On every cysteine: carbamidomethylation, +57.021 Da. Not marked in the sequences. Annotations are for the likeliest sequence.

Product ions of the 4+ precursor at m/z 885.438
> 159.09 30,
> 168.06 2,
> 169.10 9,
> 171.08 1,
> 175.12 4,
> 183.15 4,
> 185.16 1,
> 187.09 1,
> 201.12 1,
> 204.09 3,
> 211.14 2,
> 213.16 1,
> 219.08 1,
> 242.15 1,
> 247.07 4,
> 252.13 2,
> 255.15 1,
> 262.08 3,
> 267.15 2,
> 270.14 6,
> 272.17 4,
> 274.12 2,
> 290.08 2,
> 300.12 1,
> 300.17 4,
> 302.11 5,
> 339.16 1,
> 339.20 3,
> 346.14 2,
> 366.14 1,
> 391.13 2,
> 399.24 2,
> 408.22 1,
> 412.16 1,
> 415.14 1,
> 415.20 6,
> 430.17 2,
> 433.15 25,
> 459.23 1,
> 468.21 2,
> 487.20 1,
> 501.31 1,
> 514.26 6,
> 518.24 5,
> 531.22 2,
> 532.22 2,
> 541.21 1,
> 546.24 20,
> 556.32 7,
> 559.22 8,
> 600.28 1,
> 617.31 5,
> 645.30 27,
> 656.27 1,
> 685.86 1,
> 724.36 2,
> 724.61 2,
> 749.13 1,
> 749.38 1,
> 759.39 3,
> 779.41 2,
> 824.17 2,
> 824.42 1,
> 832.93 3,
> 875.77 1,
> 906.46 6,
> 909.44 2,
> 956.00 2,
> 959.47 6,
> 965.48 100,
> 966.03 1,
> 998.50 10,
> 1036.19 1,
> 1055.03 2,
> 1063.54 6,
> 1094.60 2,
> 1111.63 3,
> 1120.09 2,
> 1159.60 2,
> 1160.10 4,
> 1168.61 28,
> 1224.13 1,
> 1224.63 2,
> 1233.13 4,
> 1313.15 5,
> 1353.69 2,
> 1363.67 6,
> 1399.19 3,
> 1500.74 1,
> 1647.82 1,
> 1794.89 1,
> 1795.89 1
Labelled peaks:
y(1) +R	175.12
y(4) +VNL	501.31
y(8)	1111.63
y(8)++	556.32
y(11)++ +SGD	685.86
y(12)++ +F	759.39
y(13)++ +F	832.93
y(14)++ +F	906.46
y(15)++ +V	956.00
y(17)++ +QS	1063.54
y(18)++ +I	1120.09
y(19)++ +P	1168.61
y(19)+++	779.41
y(20)++ +E	1233.13
y(21)++ +C	1313.15
y(21)+++	875.77
y(22)++ +T	1363.67
y(22)+++	909.44
y(23)++ +A	1399.19
y(24)+++ +P	965.48
y(25)+++ +V	998.50
y(26)+++ +L	1036.19
b(2) +MD	247.07
b(3) +W	433.15
b(4) +L	546.24
b(5) +V	645.30
y(8)-NH3	1094.60
y(11)-NH3	1353.69
y(12)-NH3	1500.74
y(13)-NH3	1647.82
y(13)-NH3++	824.42
y(14)-NH3	1794.89
y(17)-NH3++	1055.03
y(19)-H2O++	1159.60
y(19)-NH3++	1160.10
y(20)-H2O++	1224.13
y(20)-NH3++	1224.63
b(3)-H2O	415.14
a(2)	219.08
a(4)	518.24
a(5)	617.31
int PA	169.10
int PI-CO	183.15
int LV-CO	185.16
int PI	211.14
int LV	213.16
int IQ	242.15
int PAT-H2O	252.13
int TC	262.08
int PAT	270.14
int WL-CO	272.17
int DW-CO	274.12
int CE	290.08
int WL	300.17
int DW	302.11
int PIQ	339.20
int TCE	391.13
int WLV	399.24
int DWL	415.20
int PATC	430.17
int DWLV	514.26
int PATCE	559.22
int PATCEP	656.27
imm(W)	159.09
y(14)-NH3 iso1	1795.89
Rank 1: MDWLVPATCEPIQSVFFFSGDKYYRVNLR 99%
PTMs: only the fixed ones | Molecular formula: C164H240N40O44S2 | Calculated monoisotopic mass: 3537.7214 Da | Cleavages seen: 19 of 28 | Precursor neutral mass: 3537.723 Da | Order not fixed by the main ion series: M1-D2, Q13-S14, S19-D21, K22-R25, V26-L28

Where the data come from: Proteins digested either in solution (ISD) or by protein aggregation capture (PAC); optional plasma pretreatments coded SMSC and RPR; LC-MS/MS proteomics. Experimental condition: material: plasma. Proteins were proteolysed with trypsin. MS2 fragmentation method: HCD.